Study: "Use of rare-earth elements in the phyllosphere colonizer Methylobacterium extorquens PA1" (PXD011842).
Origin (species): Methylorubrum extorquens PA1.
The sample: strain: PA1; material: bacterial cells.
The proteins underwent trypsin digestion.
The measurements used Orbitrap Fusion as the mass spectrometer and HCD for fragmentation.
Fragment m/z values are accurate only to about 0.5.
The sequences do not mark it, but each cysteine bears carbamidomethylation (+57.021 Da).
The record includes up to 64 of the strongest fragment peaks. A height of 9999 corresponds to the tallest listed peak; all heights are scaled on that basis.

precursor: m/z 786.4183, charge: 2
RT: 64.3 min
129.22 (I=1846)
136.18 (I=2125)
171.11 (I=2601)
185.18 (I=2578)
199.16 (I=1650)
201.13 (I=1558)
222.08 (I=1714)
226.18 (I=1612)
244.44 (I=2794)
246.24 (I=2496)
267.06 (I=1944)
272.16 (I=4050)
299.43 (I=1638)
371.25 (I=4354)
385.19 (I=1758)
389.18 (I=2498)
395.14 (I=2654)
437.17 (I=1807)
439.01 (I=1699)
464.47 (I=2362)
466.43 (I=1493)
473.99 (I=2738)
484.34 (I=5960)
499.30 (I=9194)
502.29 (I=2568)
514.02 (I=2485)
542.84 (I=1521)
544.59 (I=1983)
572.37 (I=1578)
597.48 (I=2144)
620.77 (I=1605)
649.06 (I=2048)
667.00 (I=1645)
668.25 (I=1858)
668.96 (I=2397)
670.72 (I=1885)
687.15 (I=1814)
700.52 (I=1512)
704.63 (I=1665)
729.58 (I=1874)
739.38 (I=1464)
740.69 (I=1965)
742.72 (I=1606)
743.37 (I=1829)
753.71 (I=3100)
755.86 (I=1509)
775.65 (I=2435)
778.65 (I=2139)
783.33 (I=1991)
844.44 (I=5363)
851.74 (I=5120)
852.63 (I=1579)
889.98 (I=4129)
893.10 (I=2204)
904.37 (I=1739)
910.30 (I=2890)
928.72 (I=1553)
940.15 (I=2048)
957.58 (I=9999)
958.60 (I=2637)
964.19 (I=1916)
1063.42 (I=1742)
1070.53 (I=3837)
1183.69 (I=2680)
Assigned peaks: b2-H2O (171.11), b3-H2O (272.16), b4-H2O (371.25), b4 (389.18), b5-H2O (484.34), y4 (499.30), b5 (502.29), b6-H2O (597.48), a7 (700.52), y7 (844.44), y8 (957.58), y9 (1070.53), y10 (1183.69)
Rank 1: STTVLIIDDDPVQR
Confidence: high
Alternatives: nothing close
Modifications: none
Cleavages seen: 5 of 13
Order not fixed by the main ion series: S1-V4, P11-R14